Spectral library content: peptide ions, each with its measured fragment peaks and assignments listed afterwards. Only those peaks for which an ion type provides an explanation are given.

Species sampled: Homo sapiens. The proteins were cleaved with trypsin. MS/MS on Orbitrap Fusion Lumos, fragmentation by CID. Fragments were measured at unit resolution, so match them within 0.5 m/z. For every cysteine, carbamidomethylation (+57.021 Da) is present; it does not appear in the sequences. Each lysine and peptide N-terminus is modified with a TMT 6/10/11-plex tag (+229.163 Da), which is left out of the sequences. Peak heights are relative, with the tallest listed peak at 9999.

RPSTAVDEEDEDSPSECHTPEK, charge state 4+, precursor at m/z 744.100
{478.82, 1878} = b7 2+,
{505.22, 1398} = y2,
{602.43, 3852} = y3,
{603.36, 456} = y3 M+1,
{700.80, 1450} = y10 2+,
{711.72, 9999} = y16 3+,
{787.58, 1759} = b12 2+,
{831.02, 1008} = b13 2+,
{987.68, 1814} = b16 2+,
{1009.51, 1035} = y15 2+
Confidence in the match: 99%

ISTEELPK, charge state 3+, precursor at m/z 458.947
{237.16, 4797} = y2 2+,
{293.75, 465} = y3 2+,
{376.34, 1362} = y1,
{377.32, 246} = y1 M+1,
{395.28, 1461} = b5 2+,
{442.89, 1125} = b6-H2O 2+,
{451.79, 4021} = b6 2+,
{453.09, 272} = precursor-H2O 3+,
{473.37, 9999} = y2,
{474.35, 633} = y2 M+1,
{660.42, 248} = b4,
{789.43, 5273} = b5,
{790.45, 662} = b5 M+1,
{902.64, 2165} = b6,
{903.66, 256} = b6 M+1
Confidence in the match: 99%